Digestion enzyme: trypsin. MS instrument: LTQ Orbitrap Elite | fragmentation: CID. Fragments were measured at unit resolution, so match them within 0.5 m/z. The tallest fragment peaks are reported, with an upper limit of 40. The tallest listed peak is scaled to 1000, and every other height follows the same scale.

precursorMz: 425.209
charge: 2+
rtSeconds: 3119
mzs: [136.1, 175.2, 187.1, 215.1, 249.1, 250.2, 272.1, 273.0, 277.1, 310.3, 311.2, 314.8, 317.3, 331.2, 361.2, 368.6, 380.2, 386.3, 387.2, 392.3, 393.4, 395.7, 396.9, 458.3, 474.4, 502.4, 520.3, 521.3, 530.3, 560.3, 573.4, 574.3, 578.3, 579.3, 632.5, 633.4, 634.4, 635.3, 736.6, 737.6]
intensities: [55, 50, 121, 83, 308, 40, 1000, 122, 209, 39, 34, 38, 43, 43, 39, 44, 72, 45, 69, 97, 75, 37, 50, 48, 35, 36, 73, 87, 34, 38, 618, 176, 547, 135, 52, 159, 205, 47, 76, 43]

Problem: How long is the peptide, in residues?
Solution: It has 7 residues.

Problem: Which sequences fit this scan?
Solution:
* LYDADPR (prob. 99%)

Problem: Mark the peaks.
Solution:
175.2	y1+ +R
272.1	y2+ +P
387.2	y3+ +D
458.3	y4+ +A
573.4	y5+ +D
277.1	b2+ +LY
392.3	b3+ +D
578.3	b5+ +AD
560.3	b5-H2O+
249.1	a2+
136.1	imm Y
574.3	y5+ isotope
579.3	b5+ isotope

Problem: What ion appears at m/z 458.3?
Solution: m/z 458.3, ion y4+, the last 4 residues (ADPR), charge 1+.

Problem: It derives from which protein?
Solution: glucan endo-1,3-beta-D-glucosidase (CAMPLR22A2D_LOCUS2162, A0A9R1ERK7, Triticum aestivum), residues 71 to 77; number of other genes with the same peptide: 4.

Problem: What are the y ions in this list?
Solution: y1, y2, y3, y4 and y5.

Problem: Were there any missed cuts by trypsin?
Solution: None.